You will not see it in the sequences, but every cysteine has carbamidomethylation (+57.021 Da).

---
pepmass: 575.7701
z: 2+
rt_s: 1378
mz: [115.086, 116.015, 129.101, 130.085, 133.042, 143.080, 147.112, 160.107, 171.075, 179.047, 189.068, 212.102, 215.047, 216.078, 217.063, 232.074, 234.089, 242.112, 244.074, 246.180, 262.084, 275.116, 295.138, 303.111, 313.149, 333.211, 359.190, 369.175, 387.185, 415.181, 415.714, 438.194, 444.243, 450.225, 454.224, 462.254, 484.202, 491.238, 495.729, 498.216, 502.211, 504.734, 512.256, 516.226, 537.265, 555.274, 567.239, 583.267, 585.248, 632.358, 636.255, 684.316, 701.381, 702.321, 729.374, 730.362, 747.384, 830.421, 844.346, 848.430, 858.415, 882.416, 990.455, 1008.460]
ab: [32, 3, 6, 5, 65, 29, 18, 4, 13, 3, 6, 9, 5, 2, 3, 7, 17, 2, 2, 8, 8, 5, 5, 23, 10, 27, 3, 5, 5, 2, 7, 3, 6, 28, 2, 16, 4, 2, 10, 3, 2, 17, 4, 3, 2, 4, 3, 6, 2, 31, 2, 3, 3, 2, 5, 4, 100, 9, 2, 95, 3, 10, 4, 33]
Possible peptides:
1) AACTN(deam)GIESVK (confidence 0.99)
Formula: C46H79N13O19S
Calculated mass: 1149.5336 Da
Intensity explained: 78%
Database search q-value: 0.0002
Protein's organism: Flavobacterium johnsoniae
Residues whose order the peaks leave open: G6-I7
Marked peaks: y7 747.38; y8 848.43; immonium C(cam) 133.04; y9 1008.46; a2 115.09; y6 632.36; b2 143.08; y3 333.21; b3 303.11; y1 147.11; y9++ 504.73; internal CT-CO 234.09; y4 462.25; y9-H2O++ 495.73; y8-H2O 830.42; y2 246.18; internal CT 262.08; internal AC 232.07; y8-H2O++ 415.71; y4-H2O 444.24; y1-H2O 129.10; a3 275.12; y1-NH3 130.09; internal TN(deam)GI 387.19; y7-H2O 729.37; y9-H2O 990.46; y7-NH3 730.36; internal CT-H2O 244.07; internal N(deam)GIE 415.18

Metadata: In terms of species, the sample is from Flavobacterium johnsoniae UW101. Sample details: strain: UW101; material: soluble fraction; extract: SDS-PAGE gel bands, trypsin digest. Enzyme used for proteolysis: trypsin. Instrument: Orbitrap Fusion Lumos.